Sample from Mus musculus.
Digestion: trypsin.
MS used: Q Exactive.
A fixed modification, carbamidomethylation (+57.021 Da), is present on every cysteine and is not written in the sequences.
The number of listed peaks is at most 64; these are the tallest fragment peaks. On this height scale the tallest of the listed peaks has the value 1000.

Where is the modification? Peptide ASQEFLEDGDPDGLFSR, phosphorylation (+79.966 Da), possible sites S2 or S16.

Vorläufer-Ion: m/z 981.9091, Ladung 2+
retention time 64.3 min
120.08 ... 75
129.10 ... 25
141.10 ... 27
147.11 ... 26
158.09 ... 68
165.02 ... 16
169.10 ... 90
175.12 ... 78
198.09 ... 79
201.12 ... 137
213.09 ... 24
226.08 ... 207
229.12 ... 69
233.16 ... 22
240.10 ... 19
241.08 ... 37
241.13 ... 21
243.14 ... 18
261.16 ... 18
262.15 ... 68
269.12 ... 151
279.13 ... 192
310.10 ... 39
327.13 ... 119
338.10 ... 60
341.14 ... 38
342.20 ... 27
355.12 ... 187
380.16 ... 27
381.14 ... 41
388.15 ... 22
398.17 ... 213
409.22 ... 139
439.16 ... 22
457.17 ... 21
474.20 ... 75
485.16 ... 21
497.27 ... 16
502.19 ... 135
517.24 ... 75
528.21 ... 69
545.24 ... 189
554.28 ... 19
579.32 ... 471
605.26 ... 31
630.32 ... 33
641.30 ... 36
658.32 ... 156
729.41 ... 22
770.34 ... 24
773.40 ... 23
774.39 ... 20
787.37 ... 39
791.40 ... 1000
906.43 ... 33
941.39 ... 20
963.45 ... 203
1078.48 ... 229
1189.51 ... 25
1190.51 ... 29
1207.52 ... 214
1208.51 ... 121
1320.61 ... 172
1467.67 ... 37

The observation of y_5 at 579.32, y_7 at 791.40 and y_10 at 1078.48 is consistent with S2 and inconsistent with S16. The peptide is AS(ph)QEFLEDGDPDGLFSR; the site is S2.

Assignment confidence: confident, 99%
Marked peaks: 120.08 (Imm-F) | 158.09 (y_1-NH3) | 175.12 (y_1) | 213.09 (internal DP) | 233.16 (internal FL-CO) | 243.14 (internal LE) | 261.16 (internal FL) | 262.15 (y_2) | 269.12 (b_3-H3PO4) | 398.17 (b_4-H3PO4) | 409.22 (y_3) | 545.24 (b_5-H3PO4) | 579.32 (y_5) | 658.32 (b_6-H3PO4) | 787.37 (b_7-H3PO4) | 791.40 (y_7) | 906.43 (y_8) | 963.45 (y_9) | 1078.48 (y_10) | 1189.51 (y_11-H2O) | 1190.51 (y_11-H2O 13C) | 1207.52 (y_11) | 1320.61 (y_12) | 1467.67 (y_13)